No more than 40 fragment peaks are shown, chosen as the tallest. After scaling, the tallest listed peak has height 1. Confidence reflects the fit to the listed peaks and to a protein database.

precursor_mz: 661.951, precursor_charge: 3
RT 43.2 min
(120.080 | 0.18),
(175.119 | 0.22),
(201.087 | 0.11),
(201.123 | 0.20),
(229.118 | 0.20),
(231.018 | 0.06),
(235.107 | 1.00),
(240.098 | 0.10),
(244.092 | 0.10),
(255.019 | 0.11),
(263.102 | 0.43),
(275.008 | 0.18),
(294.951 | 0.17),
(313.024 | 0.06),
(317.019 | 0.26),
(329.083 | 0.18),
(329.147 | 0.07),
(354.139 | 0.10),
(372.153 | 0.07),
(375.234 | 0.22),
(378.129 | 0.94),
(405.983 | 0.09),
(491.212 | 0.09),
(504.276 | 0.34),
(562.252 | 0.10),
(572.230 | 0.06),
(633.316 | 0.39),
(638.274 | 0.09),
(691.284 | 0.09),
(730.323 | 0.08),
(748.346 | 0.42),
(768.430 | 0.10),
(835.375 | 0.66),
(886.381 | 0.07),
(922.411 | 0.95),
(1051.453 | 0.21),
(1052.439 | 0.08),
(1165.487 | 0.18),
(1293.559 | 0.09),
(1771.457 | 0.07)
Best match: DFDIAEQNESSDEESLR, 0.99
Molecular formula: C80H122N22O37; Matched intensity: 82%; Bonds covered: 14 of 16; Protein's organism: Homo sapiens; Precursor neutral mass: 1982.831 Da; Residues whose order the peaks leave open: D1-F2, S15-L16
Assignments:
175.119 y1
375.234 y3
504.276 y4
633.316 y5
748.346 y6
835.375 y7
922.411 y8
1051.453 y9
1165.487 y10
1293.559 y11
263.102 b2
378.129 b3
491.212 b4
562.252 b5
691.284 b6
638.274 y11-18(2+)
235.107 a2
201.087 AE internal
201.123 SL internal
229.118 DI internal
244.092 NE internal
329.147 AEQ internal
354.139 EQN-18 internal
372.153 EQN internal
120.080 immonium F

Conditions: Derived from Homo sapiens. Digested with trypsin. Which fragmentation method? HCD.